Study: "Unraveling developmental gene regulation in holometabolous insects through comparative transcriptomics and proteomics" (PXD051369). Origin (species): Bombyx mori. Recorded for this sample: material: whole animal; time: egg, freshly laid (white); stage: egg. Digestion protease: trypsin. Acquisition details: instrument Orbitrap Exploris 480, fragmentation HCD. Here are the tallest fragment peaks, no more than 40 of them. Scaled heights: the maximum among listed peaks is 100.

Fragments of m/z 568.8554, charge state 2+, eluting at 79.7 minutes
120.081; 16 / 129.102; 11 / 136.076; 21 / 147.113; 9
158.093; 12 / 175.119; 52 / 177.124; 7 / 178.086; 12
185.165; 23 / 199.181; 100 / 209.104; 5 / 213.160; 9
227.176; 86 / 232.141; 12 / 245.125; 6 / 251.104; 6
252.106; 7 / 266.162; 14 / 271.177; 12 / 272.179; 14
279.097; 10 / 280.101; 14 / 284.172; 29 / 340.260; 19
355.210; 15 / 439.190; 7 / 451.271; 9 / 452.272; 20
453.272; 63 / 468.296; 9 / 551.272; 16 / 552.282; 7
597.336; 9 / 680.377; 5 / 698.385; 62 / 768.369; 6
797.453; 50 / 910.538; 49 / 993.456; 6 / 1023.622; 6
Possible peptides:
#1 LLLVTEIAHK [near certain, 99%]
Modifications: none
Molecular formula: C53H93N13O14
Precursor error: -0.2 ppm
Intensity explained: 62%
Bond coverage: 9 of 9
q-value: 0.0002
Stretches of unproven order: none
Explained peaks:
147.11 → y1
284.17 → y2
355.21 → y3
468.30 → y4
597.34 → y5
698.39 → y6
797.45 → y7
910.54 → y8
1023.62 → y9
227.18 → b2
340.26 → b3
129.10 → y1-H2O
266.16 → y2-H2O
451.27 → y4-NH3
680.38 → y6-H2O
199.18 → a2
185.17 → internal LV-CO
209.10 → internal AH
213.16 → internal LV